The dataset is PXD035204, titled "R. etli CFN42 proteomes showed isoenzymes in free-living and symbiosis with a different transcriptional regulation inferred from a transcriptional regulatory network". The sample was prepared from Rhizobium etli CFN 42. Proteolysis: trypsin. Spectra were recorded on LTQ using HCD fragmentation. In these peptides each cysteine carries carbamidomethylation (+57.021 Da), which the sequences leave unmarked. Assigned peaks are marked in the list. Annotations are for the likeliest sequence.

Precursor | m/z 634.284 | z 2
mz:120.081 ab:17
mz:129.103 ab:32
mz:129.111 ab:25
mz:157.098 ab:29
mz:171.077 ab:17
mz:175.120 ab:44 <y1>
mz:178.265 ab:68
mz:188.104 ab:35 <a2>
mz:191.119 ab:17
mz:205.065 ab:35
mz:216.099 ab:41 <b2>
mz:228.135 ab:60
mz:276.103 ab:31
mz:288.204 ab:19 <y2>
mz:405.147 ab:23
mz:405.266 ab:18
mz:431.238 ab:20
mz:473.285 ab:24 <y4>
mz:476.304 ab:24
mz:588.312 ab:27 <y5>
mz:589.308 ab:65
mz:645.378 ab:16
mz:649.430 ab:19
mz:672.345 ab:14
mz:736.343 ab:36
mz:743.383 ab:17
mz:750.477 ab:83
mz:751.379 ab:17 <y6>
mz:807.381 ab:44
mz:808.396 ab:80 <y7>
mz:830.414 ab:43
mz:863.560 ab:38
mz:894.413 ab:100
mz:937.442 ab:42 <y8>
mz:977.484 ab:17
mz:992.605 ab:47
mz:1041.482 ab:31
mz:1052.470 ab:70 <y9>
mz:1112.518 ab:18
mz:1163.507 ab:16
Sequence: NTDQ[Deamidated]GYDNALR, probability 99%
Modified residues: deamidation on Q4 | Chemical formula: C51H78N16O22 | Calculated mass: 1266.5477 Da | Bonds covered: 8 of 10 | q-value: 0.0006 | Taxon: Rhizobium etli | Observed mass: 1266.553 Da